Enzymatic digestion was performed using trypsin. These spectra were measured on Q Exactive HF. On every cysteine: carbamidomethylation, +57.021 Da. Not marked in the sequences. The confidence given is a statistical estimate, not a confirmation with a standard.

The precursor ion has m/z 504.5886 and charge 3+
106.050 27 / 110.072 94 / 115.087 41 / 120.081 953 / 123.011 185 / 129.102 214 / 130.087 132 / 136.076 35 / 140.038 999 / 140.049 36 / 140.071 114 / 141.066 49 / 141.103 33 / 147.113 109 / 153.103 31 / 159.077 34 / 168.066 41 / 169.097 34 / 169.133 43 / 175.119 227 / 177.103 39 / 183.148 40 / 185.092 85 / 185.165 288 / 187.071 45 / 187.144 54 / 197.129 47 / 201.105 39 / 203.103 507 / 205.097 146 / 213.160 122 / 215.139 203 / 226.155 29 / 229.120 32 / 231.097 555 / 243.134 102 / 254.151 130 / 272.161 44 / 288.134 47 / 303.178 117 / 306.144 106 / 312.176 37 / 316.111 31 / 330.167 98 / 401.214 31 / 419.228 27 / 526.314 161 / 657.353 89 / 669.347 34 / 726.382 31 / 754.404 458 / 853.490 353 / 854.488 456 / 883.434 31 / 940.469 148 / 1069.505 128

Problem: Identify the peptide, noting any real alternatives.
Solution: TEVIEGEPMTLHR
Probability: 0.99

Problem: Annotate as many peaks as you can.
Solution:
H immonium	110.072
y1	175.119
a2	203.103
b2	231.097
y2	312.176
b3	330.167
y4	526.314
y5	657.353
y6	754.404
y7	883.434
y8	940.469
y9	1069.505